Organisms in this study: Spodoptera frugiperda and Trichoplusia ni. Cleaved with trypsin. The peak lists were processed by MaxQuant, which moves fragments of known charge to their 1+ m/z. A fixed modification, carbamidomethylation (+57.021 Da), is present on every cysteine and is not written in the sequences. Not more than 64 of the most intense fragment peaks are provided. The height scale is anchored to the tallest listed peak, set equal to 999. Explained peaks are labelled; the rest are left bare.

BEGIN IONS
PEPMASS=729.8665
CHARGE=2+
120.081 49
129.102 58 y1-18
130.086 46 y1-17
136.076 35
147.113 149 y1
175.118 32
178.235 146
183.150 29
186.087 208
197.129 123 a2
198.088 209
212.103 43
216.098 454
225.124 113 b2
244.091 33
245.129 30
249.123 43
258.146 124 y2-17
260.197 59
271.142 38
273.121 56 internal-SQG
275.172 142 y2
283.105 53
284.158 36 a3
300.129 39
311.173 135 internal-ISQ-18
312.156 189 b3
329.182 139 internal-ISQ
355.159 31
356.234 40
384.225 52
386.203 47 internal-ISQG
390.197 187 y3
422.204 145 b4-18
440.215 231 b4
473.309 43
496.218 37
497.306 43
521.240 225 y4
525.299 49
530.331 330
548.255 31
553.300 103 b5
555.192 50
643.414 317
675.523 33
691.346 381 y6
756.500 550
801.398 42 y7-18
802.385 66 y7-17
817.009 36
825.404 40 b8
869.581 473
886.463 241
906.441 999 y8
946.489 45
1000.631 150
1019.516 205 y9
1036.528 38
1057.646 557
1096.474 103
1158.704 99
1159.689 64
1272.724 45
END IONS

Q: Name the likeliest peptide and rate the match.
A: [Gln->pyro-Glu]-QISQISQGLMDQK
Match probability: 99%
Next best: none close

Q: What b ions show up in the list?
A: b2, b3, b4, b5 and b8.

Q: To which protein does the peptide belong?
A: CCR4-NOT transcription complex subunit 4 (LOC113498099, A0A7E5VZN5, Trichoplusia ni), residues 541 to 553.

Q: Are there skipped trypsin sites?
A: It has none.